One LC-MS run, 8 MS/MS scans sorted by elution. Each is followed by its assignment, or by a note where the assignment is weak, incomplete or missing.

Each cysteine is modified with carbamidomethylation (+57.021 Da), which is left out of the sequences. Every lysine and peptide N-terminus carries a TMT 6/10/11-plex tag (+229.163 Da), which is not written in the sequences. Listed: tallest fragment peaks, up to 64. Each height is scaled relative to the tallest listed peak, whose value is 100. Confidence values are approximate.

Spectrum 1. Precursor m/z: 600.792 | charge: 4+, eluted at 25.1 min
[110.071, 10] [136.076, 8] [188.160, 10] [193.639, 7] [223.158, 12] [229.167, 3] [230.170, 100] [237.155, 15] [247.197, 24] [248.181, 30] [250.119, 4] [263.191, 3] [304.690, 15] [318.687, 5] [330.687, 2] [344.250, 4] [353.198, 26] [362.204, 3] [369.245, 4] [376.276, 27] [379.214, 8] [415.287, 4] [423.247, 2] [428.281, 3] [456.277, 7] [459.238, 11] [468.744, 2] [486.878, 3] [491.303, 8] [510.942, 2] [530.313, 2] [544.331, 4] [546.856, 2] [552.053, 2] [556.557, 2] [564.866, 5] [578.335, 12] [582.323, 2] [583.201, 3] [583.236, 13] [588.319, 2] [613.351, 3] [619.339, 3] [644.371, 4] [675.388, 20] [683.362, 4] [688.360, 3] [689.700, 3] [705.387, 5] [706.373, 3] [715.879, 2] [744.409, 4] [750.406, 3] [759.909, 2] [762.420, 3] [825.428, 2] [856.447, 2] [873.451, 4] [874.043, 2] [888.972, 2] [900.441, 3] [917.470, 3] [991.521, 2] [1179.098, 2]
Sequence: RSYS(ph)PDGKES(ph)PSDK
Match probability: 99%
Mods: phosphorylation on S4 and phosphorylation on S10; Calculated monoisotopic mass: 2399.1380 Da; Explained intensity: 56%
Ions assigned:
[110.071, 10](unknown) [136.076, 8](Y immonium) [188.160, 10](unknown) [193.639, 7](b1^2) [223.158, 12](unknown) [229.167, 3](unknown) [230.170, 100](intact tag) [237.155, 15](b2^2) [247.197, 24](unknown) [248.181, 30](unknown) [250.119, 4](unknown) [263.191, 3](unknown) [304.690, 15](unknown) [318.687, 5](b3^2) [330.687, 2](unknown) [344.250, 4](unknown) [353.198, 26](b4-98^2) [362.204, 3](unknown) [369.245, 4](unknown) [376.276, 27](y1) [379.214, 8](unknown) [415.287, 4](unknown) [423.247, 2](unknown) [428.281, 3](unknown) [456.277, 7](b2-17) [459.238, 11](b6-98^2) [468.744, 2](unknown) [486.878, 3](unknown) [491.303, 8](y2) [510.942, 2](unknown) [530.313, 2](int DGK) [544.331, 4](int GKE) [546.856, 2](unknown) [552.053, 2](unknown) [556.557, 2](unknown) [564.866, 5](unknown) [578.335, 12](y3) [582.323, 2](unknown) [583.201, 3](unknown) [583.236, 13](unknown) [588.319, 2](unknown) [613.351, 3](unknown) [619.339, 3](b3-17) [644.371, 4](y8-98^2) [675.388, 20](y4) [683.362, 4](unknown) [688.360, 3](unknown) [689.700, 3](unknown) [705.387, 5](b4-98) [706.373, 3](unknown) [715.879, 2](unknown) [744.409, 4](y5-98) [750.406, 3](y10-98^2) [759.909, 2](unknown) [762.420, 3](unknown) [825.428, 2](unknown) [856.447, 2](unknown) [873.451, 4](y6-98) [874.043, 2](unknown) [888.972, 2](unknown) [900.441, 3](unknown) [917.470, 3](b6-98) [991.521, 2](unknown) [1179.098, 2](unknown)

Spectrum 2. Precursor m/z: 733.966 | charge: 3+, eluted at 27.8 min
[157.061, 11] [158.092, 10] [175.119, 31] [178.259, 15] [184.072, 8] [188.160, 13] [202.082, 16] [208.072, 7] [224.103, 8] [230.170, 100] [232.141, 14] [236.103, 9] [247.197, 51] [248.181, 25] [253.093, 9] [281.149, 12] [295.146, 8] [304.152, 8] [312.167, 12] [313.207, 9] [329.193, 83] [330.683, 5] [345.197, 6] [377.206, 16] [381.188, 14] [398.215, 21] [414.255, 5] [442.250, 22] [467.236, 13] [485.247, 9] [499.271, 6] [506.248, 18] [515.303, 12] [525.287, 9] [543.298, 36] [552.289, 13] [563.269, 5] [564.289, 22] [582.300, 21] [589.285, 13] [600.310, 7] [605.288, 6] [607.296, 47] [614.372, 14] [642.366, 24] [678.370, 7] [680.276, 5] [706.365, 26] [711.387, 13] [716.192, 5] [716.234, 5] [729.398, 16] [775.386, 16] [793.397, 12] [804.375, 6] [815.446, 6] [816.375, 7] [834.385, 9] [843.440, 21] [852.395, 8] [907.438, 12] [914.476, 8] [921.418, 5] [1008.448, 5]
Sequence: M(ox)ETVSNASS(ph)SSNPSS(ph)PGR
Match probability: 25%
Other possibilities: M(ox)ETVSNASSS(ph)SNPSS(ph)PGR, 25%; M(ox)ETVSNAS(ph)SSSNPSS(ph)PGR, 20%; M(ox)ETVSNASSSS(ph)NPSS(ph)PGR, 20%
Ions assigned under the best match:
[157.061, 11](unknown) [158.092, 10](y1-17) [175.119, 31](y1) [178.259, 15](unknown) [184.072, 8](unknown) [188.160, 13](unknown) [202.082, 16](unknown) [208.072, 7](unknown) [224.103, 8](unknown) [230.170, 100](intact tag) [232.141, 14](y2) [236.103, 9](unknown) [247.197, 51](unknown) [248.181, 25](unknown) [253.093, 9](unknown) [281.149, 12](unknown) [295.146, 8](unknown) [304.152, 8](unknown) [312.167, 12](y3-17) [313.207, 9](unknown) [329.193, 83](y3) [330.683, 5](unknown) [345.197, 6](unknown) [377.206, 16](b1) [381.188, 14](unknown) [398.215, 21](y4-98) [414.255, 5](unknown) [442.250, 22](b2-64) [467.236, 13](unknown) [485.247, 9](y5-98) [499.271, 6](unknown) [506.248, 18](b2) [515.303, 12](unknown) [525.287, 9](unknown) [543.298, 36](b3-64) [552.289, 13](unknown) [563.269, 5](unknown) [564.289, 22](unknown) [582.300, 21](y6-98) [589.285, 13](b3-18) [600.310, 7](unknown) [605.288, 6](unknown) [607.296, 47](b3) [614.372, 14](unknown) [642.366, 24](b4-64) [678.370, 7](a4) [680.276, 5](y6) [706.365, 26](b4) [711.387, 13](unknown) [716.192, 5](unknown) [716.234, 5](unknown) [729.398, 16](b5-64) [775.386, 16](b5-18) [793.397, 12](b5) [804.375, 6](unknown) [815.446, 6](unknown) [816.375, 7](unknown) [834.385, 9](unknown) [843.440, 21](b6-64) [852.395, 8](unknown) [907.438, 12](b6) [914.476, 8](b7-64) [921.418, 5](unknown) [1008.448, 5](unknown)

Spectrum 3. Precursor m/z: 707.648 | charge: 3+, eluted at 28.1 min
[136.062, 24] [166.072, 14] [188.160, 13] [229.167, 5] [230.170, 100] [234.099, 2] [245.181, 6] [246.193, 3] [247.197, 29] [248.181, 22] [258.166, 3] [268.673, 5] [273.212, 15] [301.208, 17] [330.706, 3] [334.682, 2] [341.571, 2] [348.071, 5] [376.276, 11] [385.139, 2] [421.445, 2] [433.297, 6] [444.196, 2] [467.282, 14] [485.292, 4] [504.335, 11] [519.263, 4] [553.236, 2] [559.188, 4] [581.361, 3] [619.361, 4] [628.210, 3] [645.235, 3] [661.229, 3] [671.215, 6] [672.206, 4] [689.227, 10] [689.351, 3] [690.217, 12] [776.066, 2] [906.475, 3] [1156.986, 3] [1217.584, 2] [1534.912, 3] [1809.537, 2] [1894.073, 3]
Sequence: APSPRDS(ph)DAES(ph)DAGK
Match probability: 50%
Other possibilities: APS(ph)PRDSDAES(ph)DAGK, 30%; APS(ph)PRDS(ph)DAESDAGK, 15%
Ions assigned under the best match:
[136.062, 24](unknown) [166.072, 14](unknown) [188.160, 13](unknown) [229.167, 5](unknown) [230.170, 100](intact tag) [234.099, 2](unknown) [245.181, 6](unknown) [246.193, 3](unknown) [247.197, 29](unknown) [248.181, 22](unknown) [258.166, 3](unknown) [268.673, 5](unknown) [273.212, 15](a1) [301.208, 17](b1) [330.706, 3](unknown) [334.682, 2](unknown) [341.571, 2](unknown) [348.071, 5](unknown) [376.276, 11](y1) [385.139, 2](unknown) [421.445, 2](unknown) [433.297, 6](y2) [444.196, 2](unknown) [467.282, 14](b3-18) [485.292, 4](b3) [504.335, 11](y3) [519.263, 4](b8-98^2) [553.236, 2](unknown) [559.188, 4](unknown) [581.361, 3](unknown) [619.361, 4](y4) [628.210, 3](unknown) [645.235, 3](unknown) [661.229, 3](unknown) [671.215, 6](unknown) [672.206, 4](unknown) [689.227, 10](unknown) [689.351, 3](unknown) [690.217, 12](unknown) [776.066, 2](unknown) [906.475, 3](unknown) [1156.986, 3](unknown) [1217.584, 2](unknown) [1534.912, 3](unknown) [1809.537, 2](unknown) [1894.073, 3](unknown)

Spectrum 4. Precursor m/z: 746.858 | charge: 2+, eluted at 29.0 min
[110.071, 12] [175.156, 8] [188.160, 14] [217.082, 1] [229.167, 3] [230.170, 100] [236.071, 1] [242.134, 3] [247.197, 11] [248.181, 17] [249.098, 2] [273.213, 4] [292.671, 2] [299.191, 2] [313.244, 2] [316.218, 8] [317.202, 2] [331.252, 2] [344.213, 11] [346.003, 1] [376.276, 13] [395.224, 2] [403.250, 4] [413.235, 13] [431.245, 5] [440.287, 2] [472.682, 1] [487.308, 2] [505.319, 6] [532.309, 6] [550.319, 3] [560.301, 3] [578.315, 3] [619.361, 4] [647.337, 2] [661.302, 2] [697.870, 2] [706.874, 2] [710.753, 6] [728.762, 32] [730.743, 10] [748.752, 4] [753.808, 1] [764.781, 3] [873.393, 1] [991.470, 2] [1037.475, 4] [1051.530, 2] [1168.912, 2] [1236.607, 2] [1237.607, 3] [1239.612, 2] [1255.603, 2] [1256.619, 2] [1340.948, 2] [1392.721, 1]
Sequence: NSFS(ph)ENEK
Match probability: 99%
Mods: phosphorylation on S4; Calculated monoisotopic mass: 1491.7012 Da; Explained intensity: 50%; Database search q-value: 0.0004
Ions assigned:
[110.071, 12](unknown) [175.156, 8](unknown) [188.160, 14](unknown) [217.082, 1](unknown) [229.167, 3](unknown) [230.170, 100](intact tag) [236.071, 1](unknown) [242.134, 3](unknown) [247.197, 11](unknown) [248.181, 17](unknown) [249.098, 2](unknown) [273.213, 4](unknown) [292.671, 2](unknown) [299.191, 2](unknown) [313.244, 2](unknown) [316.218, 8](a1) [317.202, 2](unknown) [331.252, 2](unknown) [344.213, 11](b1) [346.003, 1](unknown) [376.276, 13](y1) [395.224, 2](unknown) [403.250, 4](a2) [413.235, 13](b2-18) [431.245, 5](b2) [440.287, 2](unknown) [472.682, 1](unknown) [487.308, 2](y2-18) [505.319, 6](y2) [532.309, 6](unknown) [550.319, 3](a3) [560.301, 3](b3-18) [578.315, 3](b3) [619.361, 4](y3) [647.337, 2](b4-98) [661.302, 2](unknown) [697.870, 2](parent-98^2) [706.874, 2](unknown) [710.753, 6](unknown) [728.762, 32](unknown) [730.743, 10](unknown) [748.752, 4](unknown) [753.808, 1](unknown) [764.781, 3](unknown) [873.393, 1](unknown) [991.470, 2](unknown) [1037.475, 4](unknown) [1051.530, 2](y7-98) [1168.912, 2](unknown) [1236.607, 2](unknown) [1237.607, 3](unknown) [1239.612, 2](unknown) [1255.603, 2](unknown) [1256.619, 2](unknown) [1340.948, 2](unknown) [1392.721, 1](unknown)

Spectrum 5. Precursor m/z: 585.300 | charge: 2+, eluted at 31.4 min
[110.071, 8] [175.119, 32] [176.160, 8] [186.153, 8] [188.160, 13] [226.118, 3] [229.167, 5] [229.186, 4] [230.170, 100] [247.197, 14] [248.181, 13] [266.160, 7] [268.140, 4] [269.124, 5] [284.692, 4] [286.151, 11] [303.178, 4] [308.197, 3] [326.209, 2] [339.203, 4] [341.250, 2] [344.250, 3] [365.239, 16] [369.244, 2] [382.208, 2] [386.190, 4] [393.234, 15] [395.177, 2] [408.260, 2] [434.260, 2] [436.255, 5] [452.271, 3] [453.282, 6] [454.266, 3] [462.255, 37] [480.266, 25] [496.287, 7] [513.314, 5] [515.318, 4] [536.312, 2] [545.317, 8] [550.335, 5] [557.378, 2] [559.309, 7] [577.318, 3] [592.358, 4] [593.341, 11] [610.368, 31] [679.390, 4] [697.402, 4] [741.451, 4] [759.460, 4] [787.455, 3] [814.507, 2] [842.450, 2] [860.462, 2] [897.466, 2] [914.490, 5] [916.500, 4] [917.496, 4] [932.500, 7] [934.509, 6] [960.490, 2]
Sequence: YS(ph)PPIQR
Match probability: 99%
Mods: phosphorylation on S2; Calculated monoisotopic mass: 1168.5845 Da; Explained intensity: 57%; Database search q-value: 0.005
Ions assigned:
[110.071, 8](unknown) [175.119, 32](y1) [176.160, 8](unknown) [186.153, 8](unknown) [188.160, 13](unknown) [226.118, 3](unknown) [229.167, 5](unknown) [229.186, 4](unknown) [230.170, 100](intact tag) [247.197, 14](unknown) [248.181, 13](unknown) [266.160, 7](unknown) [268.140, 4](unknown) [269.124, 5](unknown) [284.692, 4](unknown) [286.151, 11](y2-17) [303.178, 4](y2) [308.197, 3](int PPI) [326.209, 2](unknown) [339.203, 4](int PIQ) [341.250, 2](unknown) [344.250, 3](unknown) [365.239, 16](a1) [369.244, 2](unknown) [382.208, 2](unknown) [386.190, 4](unknown) [393.234, 15](b1) [395.177, 2](unknown) [408.260, 2](unknown) [434.260, 2](unknown) [436.255, 5](int PPIQ) [452.271, 3](unknown) [453.282, 6](unknown) [454.266, 3](unknown) [462.255, 37](b2-98) [480.266, 25](unknown) [496.287, 7](y4-17) [513.314, 5](y4) [515.318, 4](unknown) [536.312, 2](parent-98^2) [545.317, 8](unknown) [550.335, 5](unknown) [557.378, 2](unknown) [559.309, 7](b3-98) [577.318, 3](unknown) [592.358, 4](unknown) [593.341, 11](y5-17) [610.368, 31](y5) [679.390, 4](y6-98) [697.402, 4](unknown) [741.451, 4](unknown) [759.460, 4](unknown) [787.455, 3](unknown) [814.507, 2](unknown) [842.450, 2](unknown) [860.462, 2](unknown) [897.466, 2](unknown) [914.490, 5](unknown) [916.500, 4](unknown) [917.496, 4](unknown) [932.500, 7](unknown) [934.509, 6](unknown) [960.490, 2](unknown)

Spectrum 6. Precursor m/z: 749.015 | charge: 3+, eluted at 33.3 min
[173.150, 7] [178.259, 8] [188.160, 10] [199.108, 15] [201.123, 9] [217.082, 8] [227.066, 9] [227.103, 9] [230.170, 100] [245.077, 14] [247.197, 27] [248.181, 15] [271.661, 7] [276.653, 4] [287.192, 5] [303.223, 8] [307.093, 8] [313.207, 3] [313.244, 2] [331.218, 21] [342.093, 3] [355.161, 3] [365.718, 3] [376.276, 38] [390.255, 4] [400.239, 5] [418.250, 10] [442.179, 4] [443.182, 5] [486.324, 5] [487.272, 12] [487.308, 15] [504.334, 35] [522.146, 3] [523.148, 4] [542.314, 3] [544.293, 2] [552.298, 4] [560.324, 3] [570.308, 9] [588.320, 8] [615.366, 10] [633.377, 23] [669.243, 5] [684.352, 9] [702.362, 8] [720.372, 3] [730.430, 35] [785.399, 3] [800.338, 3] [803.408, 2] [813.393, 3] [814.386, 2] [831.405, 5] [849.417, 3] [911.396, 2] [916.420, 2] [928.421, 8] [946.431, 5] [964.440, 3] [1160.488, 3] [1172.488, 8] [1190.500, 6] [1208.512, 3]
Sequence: TSS(ph)TNEDEDLNPEQK
Match probability: 80%
Other possibilities: TSST(ph)NEDEDLNPEQK, 15%
Ions assigned under the best match:
[173.150, 7](unknown) [178.259, 8](unknown) [188.160, 10](unknown) [199.108, 15](int PE-28) [201.123, 9](unknown) [217.082, 8](int ED-28) [227.066, 9](int ED-18) [227.103, 9](int PE) [230.170, 100](intact tag) [245.077, 14](int ED) [247.197, 27](unknown) [248.181, 15](unknown) [271.661, 7](unknown) [276.653, 4](unknown) [287.192, 5](unknown) [303.223, 8](a1) [307.093, 8](unknown) [313.207, 3](unknown) [313.244, 2](unknown) [331.218, 21](b1) [342.093, 3](unknown) [355.161, 3](int PEQ) [365.718, 3](y4^2) [376.276, 38](y1) [390.255, 4](a2) [400.239, 5](b2-18) [418.250, 10](b2) [442.179, 4](unknown) [443.182, 5](unknown) [486.324, 5](y2-18) [487.272, 12](b3-98) [487.308, 15](y2-17) [504.334, 35](y2) [522.146, 3](unknown) [523.148, 4](unknown) [542.314, 3](unknown) [544.293, 2](unknown) [552.298, 4](unknown) [560.324, 3](unknown) [570.308, 9](unknown) [588.320, 8](b4-98) [615.366, 10](y3-18) [633.377, 23](y3) [669.243, 5](unknown) [684.352, 9](unknown) [702.362, 8](b5-98) [720.372, 3](unknown) [730.430, 35](y4) [785.399, 3](unknown) [800.338, 3](b5) [803.408, 2](unknown) [813.393, 3](unknown) [814.386, 2](unknown) [831.405, 5](b6-98) [849.417, 3](unknown) [911.396, 2](unknown) [916.420, 2](unknown) [928.421, 8](unknown) [946.431, 5](b7-98) [964.440, 3](unknown) [1160.488, 3](unknown) [1172.488, 8](unknown) [1190.500, 6](b9-98) [1208.512, 3](unknown)

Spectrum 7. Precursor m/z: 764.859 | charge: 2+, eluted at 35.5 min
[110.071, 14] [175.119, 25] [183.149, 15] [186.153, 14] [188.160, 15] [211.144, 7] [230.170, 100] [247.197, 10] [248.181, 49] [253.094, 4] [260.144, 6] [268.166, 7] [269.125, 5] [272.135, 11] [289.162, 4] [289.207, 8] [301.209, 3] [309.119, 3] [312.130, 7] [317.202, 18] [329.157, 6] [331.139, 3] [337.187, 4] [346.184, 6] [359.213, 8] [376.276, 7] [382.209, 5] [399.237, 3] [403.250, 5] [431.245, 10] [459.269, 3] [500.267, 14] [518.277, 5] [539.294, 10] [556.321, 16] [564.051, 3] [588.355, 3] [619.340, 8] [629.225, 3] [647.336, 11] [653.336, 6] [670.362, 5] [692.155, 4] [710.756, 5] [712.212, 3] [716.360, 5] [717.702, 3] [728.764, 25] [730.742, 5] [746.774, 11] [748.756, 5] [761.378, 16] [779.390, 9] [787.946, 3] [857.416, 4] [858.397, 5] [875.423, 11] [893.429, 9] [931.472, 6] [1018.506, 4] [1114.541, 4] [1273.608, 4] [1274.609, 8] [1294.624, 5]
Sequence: SNS(ph)FNNPLGNR
Match probability: 99%
Mods: phosphorylation on S3; Calculated monoisotopic mass: 1527.7034 Da; Explained intensity: 49%; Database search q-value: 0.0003
Ions assigned:
[110.071, 14](unknown) [175.119, 25](y1) [183.149, 15](unknown) [186.153, 14](unknown) [188.160, 15](unknown) [211.144, 7](unknown) [230.170, 100](intact tag) [247.197, 10](unknown) [248.181, 49](unknown) [253.094, 4](unknown) [260.144, 6](unknown) [268.166, 7](int PLG) [269.125, 5](unknown) [272.135, 11](y2-17) [289.162, 4](y2) [289.207, 8](a1) [301.209, 3](unknown) [309.119, 3](unknown) [312.130, 7](unknown) [317.202, 18](b1) [329.157, 6](y3-17) [331.139, 3](unknown) [337.187, 4](unknown) [346.184, 6](y3) [359.213, 8](unknown) [376.276, 7](unknown) [382.209, 5](int NPLG) [399.237, 3](unknown) [403.250, 5](a2) [431.245, 10](b2) [459.269, 3](y4) [500.267, 14](b3-98) [518.277, 5](unknown) [539.294, 10](y5-17) [556.321, 16](y5) [564.051, 3](unknown) [588.355, 3](unknown) [619.340, 8](unknown) [629.225, 3](unknown) [647.336, 11](b4-98) [653.336, 6](y6-17) [670.362, 5](y6) [692.155, 4](unknown) [710.756, 5](unknown) [712.212, 3](unknown) [716.360, 5](unknown) [717.702, 3](unknown) [728.764, 25](unknown) [730.742, 5](unknown) [746.774, 11](unknown) [748.756, 5](unknown) [761.378, 16](b5-98) [779.390, 9](unknown) [787.946, 3](unknown) [857.416, 4](unknown) [858.397, 5](unknown) [875.423, 11](b6-98) [893.429, 9](unknown) [931.472, 6](y8) [1018.506, 4](unknown) [1114.541, 4](y10-98) [1273.608, 4](unknown) [1274.609, 8](unknown) [1294.624, 5](unknown)

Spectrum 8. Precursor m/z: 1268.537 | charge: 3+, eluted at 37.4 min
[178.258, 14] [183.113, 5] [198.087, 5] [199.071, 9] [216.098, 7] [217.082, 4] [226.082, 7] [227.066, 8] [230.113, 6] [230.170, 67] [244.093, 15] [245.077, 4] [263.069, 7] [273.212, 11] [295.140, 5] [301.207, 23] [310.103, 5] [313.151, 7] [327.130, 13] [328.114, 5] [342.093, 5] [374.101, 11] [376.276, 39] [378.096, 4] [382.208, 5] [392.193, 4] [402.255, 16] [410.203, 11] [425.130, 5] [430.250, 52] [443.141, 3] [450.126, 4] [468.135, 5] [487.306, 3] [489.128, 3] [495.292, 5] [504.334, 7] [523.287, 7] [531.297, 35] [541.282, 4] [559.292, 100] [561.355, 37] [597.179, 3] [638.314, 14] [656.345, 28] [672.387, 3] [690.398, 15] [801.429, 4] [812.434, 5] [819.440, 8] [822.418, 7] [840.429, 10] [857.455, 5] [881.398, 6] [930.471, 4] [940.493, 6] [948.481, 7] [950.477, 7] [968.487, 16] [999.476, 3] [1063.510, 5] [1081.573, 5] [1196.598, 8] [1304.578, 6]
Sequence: AEEPPSQLDQDTQVQDM(ox)DEGS(ph)DDEEEGQK
Match probability: 90%
Other possibilities: AEEPPSQLDQDT(ph)QVQDM(ox)DEGSDDEEEGQK, 5%
Mods: oxidation on M17 and phosphorylation on S21; Calculated monoisotopic mass: 3802.5930 Da; Explained intensity: 85%; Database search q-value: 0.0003
Ions assigned under the best match:
[178.258, 14](unknown) [183.113, 5](unknown) [198.087, 5](int SQ-18) [199.071, 9](int DT-18) [216.098, 7](int SQ) [217.082, 4](int DT) [226.082, 7](unknown) [227.066, 8](int DE-18) [230.113, 6](int TQ) [230.170, 67](intact tag) [244.093, 15](int DQ) [245.077, 4](int DE) [263.069, 7](int DM(ox)) [273.212, 11](a1) [295.140, 5](int PSQ-18) [301.207, 23](b1) [310.103, 5](unknown) [313.151, 7](int PSQ) [327.130, 13](unknown) [328.114, 5](unknown) [342.093, 5](unknown) [374.101, 11](unknown) [376.276, 39](y1) [378.096, 4](int DM(ox)D) [382.208, 5](unknown) [392.193, 4](unknown) [402.255, 16](a2) [410.203, 11](int PPSQ) [425.130, 5](unknown) [430.250, 52](b2) [443.141, 3](unknown) [450.126, 4](unknown) [468.135, 5](unknown) [487.306, 3](y2-17) [489.128, 3](unknown) [495.292, 5](unknown) [504.334, 7](y2) [523.287, 7](int PPSQL) [531.297, 35](a3) [541.282, 4](b3-18) [559.292, 100](b3) [561.355, 37](y3) [597.179, 3](unknown) [638.314, 14](int PPSQLD) [656.345, 28](b4) [672.387, 3](y4-18) [690.398, 15](y4) [801.429, 4](y5-18) [812.434, 5](a6) [819.440, 8](y5) [822.418, 7](b6-18) [840.429, 10](b6) [857.455, 5](unknown) [881.398, 6](unknown) [930.471, 4](y6-18) [940.493, 6](a7) [948.481, 7](y6) [950.477, 7](b7-18) [968.487, 16](b7) [999.476, 3](unknown) [1063.510, 5](y7) [1081.573, 5](b8) [1196.598, 8](b9) [1304.578, 6](y10-98)

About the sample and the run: Species: Homo sapiens. Sample conditions: strain: SGBS; material: preadipocyte cells; extract: TiO2-enriched phosphopeptides; multiplexed conditions: control and GPR146 knockdown, 3 replicates each. Digested with trypsin. Instrument used: Orbitrap Fusion Lumos. Fragmentation used: HCD.